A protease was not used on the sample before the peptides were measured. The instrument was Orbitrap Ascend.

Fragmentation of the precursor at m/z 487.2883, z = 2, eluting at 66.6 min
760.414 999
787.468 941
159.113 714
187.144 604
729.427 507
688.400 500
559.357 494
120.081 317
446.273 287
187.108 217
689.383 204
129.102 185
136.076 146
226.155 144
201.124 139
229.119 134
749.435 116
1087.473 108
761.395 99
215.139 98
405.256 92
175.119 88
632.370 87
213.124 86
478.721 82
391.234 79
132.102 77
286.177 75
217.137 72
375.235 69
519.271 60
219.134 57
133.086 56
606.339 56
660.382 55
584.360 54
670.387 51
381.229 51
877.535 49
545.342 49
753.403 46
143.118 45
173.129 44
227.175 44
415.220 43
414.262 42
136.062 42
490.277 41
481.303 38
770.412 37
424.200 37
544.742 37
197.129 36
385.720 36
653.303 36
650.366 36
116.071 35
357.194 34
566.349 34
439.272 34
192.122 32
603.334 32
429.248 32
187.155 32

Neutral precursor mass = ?
In daltons, 972.562, from (m/z − 1.00728) × 2.

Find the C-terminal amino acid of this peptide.
The residue is arginine (R).

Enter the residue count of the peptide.
9 amino acid residues.

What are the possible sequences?
#1 SVVEIASLR	very high

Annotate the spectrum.
159.113 a2, 175.119 y1, 187.108 b2, 286.177 b3, 375.235 y3, 415.220 b4, 429.248 y4-NH3, 446.273 y4, 559.357 y5, 670.387 y6-H2O, 688.400 y6, 787.468 y7

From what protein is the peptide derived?
Microspherule protein 1 (MCRS1, Q96EZ8), residues 431 to 439.